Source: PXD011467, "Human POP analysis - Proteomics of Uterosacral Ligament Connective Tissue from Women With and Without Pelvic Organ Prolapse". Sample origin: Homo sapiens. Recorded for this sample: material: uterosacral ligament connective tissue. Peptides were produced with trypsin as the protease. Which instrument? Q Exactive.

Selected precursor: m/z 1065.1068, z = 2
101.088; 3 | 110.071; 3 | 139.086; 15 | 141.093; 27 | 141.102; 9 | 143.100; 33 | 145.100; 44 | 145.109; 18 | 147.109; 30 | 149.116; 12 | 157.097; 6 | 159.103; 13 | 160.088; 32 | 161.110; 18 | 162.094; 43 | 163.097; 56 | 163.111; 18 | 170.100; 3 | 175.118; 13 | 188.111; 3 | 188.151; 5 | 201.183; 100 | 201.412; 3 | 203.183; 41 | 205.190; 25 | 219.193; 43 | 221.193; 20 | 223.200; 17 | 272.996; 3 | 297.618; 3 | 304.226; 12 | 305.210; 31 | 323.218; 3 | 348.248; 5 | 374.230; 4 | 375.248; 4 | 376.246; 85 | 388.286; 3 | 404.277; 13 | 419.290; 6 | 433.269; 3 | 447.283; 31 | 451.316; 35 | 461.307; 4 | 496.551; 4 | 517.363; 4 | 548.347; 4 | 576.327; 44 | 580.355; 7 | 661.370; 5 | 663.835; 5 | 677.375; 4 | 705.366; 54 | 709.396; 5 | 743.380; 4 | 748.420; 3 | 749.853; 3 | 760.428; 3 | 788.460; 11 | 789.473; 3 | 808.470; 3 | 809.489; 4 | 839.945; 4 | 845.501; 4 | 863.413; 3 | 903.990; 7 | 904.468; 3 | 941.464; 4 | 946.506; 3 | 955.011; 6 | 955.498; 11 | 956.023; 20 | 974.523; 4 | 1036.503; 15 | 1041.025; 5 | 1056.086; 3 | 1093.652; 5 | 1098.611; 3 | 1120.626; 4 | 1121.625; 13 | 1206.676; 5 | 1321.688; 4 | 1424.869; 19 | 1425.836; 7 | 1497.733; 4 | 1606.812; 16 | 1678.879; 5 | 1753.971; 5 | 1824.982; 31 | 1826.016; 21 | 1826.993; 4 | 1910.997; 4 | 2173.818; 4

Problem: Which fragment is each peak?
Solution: 305.210 whole tag, 348.248 a_1, 376.246 b_1, 419.290 a_2, 447.283 b_2, 451.316 y_1, 576.327 b_3, 580.355 y_2, 661.370 b_7^2+, 677.375 a_4, 705.366 b_4, 709.396 y_3, 808.470 y_4, 839.945 b_10^2+, 845.501 int. PSK(itraq8)VE, 1056.086 prec-H2O^2+, 1424.869 y_7, 1678.879 b_10, 1753.971 y_10

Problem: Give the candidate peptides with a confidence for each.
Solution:
1. (itraq8)-AAEEPSK(itraq8)VEEK(itraq8) [almost certain]